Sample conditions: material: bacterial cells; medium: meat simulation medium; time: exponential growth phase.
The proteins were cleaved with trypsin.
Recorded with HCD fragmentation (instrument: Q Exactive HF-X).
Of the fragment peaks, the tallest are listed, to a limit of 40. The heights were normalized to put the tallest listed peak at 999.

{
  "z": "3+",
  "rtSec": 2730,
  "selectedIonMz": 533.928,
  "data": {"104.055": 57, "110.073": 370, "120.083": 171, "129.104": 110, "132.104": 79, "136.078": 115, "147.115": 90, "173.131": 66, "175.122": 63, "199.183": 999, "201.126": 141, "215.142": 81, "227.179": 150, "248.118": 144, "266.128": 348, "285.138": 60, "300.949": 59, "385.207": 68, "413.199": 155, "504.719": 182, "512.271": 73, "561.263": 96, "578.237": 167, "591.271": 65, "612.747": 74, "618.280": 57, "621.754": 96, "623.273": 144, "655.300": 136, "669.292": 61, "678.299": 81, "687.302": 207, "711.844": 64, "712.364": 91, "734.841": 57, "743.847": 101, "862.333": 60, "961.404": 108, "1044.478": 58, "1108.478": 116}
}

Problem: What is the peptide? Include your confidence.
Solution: {"LIGAHFVEN(+0.98)HDM(+15.99)SL": "90%"}

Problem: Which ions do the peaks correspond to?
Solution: a_2 (199.183), immonium H (110.073), internal GAH (266.128), y_12++ (687.302), immonium F (120.083), internal GAHF (413.199), b_2 (227.179), y_10++ (623.273), y_2-H2O (201.126), y_12-CH4SO++ (655.300), y_9 (1108.478), y_8 (961.404), y_13++ (743.847), y_12-H2O++ (678.299), y_1 (132.104), y_10-CH4SO++ (591.271), y_13-CH4SO++ (711.844), y_6-CH4SO (669.292), internal HF (285.138), y_7 (862.333), y_9-CH4SO (1044.478), immonium M (104.055), b_13++ (734.841)

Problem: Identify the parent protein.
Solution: Phosphatase PAP2 family protein (C122C_0762, A0A9Q3SYH9, Leuconostoc gasicomitatum), residues 320 to 333.

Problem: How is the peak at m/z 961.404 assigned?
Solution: For m/z 961.404, the assignment is y_8: the last 8 residues (VENHDMSL), charge 1+.

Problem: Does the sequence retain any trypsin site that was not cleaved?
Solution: There are none.